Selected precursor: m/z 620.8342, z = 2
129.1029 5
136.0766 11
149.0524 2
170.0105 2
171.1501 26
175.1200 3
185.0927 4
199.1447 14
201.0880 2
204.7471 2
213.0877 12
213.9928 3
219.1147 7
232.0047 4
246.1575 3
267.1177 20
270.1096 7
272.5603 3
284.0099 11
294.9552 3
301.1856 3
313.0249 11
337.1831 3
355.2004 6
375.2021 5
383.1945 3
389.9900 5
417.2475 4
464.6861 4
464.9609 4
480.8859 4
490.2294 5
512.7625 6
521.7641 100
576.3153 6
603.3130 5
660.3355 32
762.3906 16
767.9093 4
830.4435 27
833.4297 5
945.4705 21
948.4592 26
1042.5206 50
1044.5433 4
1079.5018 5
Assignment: VVPDGLGLDEAR
Chance of being right: 99%
Modifications: none
Molecular formula: C53H89N15O19
Precursor mass error: +6.4 ppm
Bond coverage: 9 of 11
Protein: Tribbles homolog 3 (TRIB3, Q96RU7)
Residues: 335-346
Stretches of unproven order: G5-L6
Assignments: a2 = 171.1501, y1 = 175.1200, int PD-CO = 185.0927, b2 = 199.1447, int EA = 201.0880, int PD = 213.0877, y2 = 246.1575, int PDG = 270.1096, y3 = 375.2021, int PDGL = 383.1945, y4 = 490.2294, y10-H2O++ = 512.7625, y10++ = 521.7641, y5 = 603.3130, y6 = 660.3355, y8 = 830.4435, y9 = 945.4705, y10 = 1042.5206

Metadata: The sample is from Homo sapiens. Which fragmentation method? HCD.